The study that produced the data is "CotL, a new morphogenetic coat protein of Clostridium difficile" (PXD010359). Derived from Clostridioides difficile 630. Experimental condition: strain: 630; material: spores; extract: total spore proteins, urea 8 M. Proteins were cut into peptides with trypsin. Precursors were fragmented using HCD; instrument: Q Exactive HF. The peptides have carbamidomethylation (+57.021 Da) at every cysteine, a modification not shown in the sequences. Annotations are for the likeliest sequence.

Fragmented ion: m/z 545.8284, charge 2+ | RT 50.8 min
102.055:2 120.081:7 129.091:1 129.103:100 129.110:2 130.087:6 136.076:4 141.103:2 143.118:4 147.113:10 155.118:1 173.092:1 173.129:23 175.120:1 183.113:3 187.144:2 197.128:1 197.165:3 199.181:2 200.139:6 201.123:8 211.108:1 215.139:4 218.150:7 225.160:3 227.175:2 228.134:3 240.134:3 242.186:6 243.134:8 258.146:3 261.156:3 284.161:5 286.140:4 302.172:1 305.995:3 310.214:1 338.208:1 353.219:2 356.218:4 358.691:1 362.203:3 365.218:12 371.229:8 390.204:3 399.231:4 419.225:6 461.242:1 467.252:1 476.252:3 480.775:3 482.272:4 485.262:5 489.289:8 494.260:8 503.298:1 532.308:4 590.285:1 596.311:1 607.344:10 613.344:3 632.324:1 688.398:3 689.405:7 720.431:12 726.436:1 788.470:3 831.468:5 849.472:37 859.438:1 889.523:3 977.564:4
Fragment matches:
147.113 → y1
218.150 → y2
365.218 → y3
494.260 → y4
607.344 → y5
720.431 → y6
849.472 → y7
977.564 → y8
489.289 → y8 2+
242.186 → b2
371.229 → b3
726.436 → b6
129.103 → y1-H2O
130.087 → y1-NH3
200.139 → y2-H2O
201.123 → y2-NH3
476.252 → y4-H2O
831.468 → y7-H2O
480.775 → y8-NH3 2+
225.160 → b2-NH3
353.219 → b3-H2O
338.208 → EII-H2O internal
356.218 → EII internal
390.204 → IEF internal
461.242 → IEFA internal
485.262 → EIIE internal
102.055 → immonium E
120.081 → immonium F
Candidate: LKEIIEFAK (almost certain)
Mass error: -1.1 ppm; Species: Clostridioides difficile; Measured neutral mass: 1089.642 Da; Order not fixed by the main ion series: none